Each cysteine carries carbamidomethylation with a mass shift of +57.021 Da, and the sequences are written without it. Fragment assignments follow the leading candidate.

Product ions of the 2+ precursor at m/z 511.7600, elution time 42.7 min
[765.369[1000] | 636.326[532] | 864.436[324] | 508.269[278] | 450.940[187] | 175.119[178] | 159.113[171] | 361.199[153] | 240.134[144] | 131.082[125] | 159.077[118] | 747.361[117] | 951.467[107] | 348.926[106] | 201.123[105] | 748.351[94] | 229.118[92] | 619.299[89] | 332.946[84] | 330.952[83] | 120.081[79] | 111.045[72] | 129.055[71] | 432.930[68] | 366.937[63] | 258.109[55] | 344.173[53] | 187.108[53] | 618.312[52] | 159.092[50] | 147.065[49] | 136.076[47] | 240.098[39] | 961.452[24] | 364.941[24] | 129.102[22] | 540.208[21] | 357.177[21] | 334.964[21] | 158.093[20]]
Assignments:
- 175.119: y1+ +R
- 361.199: y2+ +W
- 508.269: y3+ +F
- 636.326: y4+ +Q
- 765.369: y5+ +E
- 864.436: y6+ +V
- 951.467: y7+ +S
- 159.077: b2+ +AS
- 158.093: y1-NH3+
- 344.173: y2-NH3+
- 618.312: y4-H2O+
- 619.299: y4-NH3+
- 747.361: y5-H2O+
- 240.134: b3-H2O+
- 131.082: a2+
- 159.113: int. SV-CO
- 187.108: int. SV
- 201.123: int. VE-CO
- 229.118: int. VE
- 240.098: int. EQ-H2O
- 258.109: int. EQ
- 357.177: int. VEQ
- 120.081: immonium F
- 159.092: immonium W
Top hit: ASVEQFWR [0.90]
Formula: C47H67N13O13 | Precursor mass error: +7.1 ppm | Intensity explained: 79% | Cleavages seen: 7 of 7 | From protein: Eukaryotic translation initiation factor 4E type 2 (EIF4E2, O60573) | Species: Homo sapiens | Observed mass: 1021.505 Da | Order not shown by the fragments: none

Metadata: The biological material was derived from Homo sapiens. Fragmentation technique: HCD.